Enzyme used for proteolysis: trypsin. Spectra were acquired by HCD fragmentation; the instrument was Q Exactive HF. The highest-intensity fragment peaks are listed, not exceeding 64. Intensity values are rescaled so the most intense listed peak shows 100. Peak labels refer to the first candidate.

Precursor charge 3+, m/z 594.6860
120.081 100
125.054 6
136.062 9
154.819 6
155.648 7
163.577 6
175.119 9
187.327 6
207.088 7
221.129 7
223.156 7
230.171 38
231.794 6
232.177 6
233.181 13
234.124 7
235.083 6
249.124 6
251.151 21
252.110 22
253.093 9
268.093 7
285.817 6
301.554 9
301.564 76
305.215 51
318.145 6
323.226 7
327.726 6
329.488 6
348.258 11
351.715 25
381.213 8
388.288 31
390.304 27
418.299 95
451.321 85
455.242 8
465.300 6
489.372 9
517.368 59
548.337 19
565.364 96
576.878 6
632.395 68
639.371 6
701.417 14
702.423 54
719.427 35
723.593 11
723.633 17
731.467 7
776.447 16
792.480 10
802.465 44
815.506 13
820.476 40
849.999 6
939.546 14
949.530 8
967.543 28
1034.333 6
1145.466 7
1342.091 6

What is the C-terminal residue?
K (lysine).

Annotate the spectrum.
- 451.321: y1
- 565.364: y2
- 702.423: y3
- 351.715: y3++
- 815.506: y4
- 418.299: b1
- 517.368: b2
- 632.395: b3
- 719.427: b4
- 820.476: b5
- 967.543: b6
- 548.337: y2-NH3
- 701.417: b4-H2O
- 802.465: b5-H2O
- 949.530: b6-H2O
- 390.304: a1
- 489.372: a2
- 792.480: a5
- 939.546: a6
- 221.129: int(TF-CO)
- 223.156: int(LH-CO)
- 249.124: int(TF)
- 251.151: int(LH)
- 252.110: int(HN)
- 120.081: imm(F)
- 305.215: intact tag

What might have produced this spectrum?
1) [+304.2071]-LVN[+0.9840]STFLHNK[+304.2071] (confident, 99%)

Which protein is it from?
Synaptic vesicle glycoprotein 2A (Sv2a, Q9JIS5), residues 571 to 580.

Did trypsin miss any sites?
Missed sites: 0.

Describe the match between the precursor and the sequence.
The error is +1.6 ppm relative to the theoretical m/z of 594.6850.

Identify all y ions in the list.
y1, y2, y3 and y4.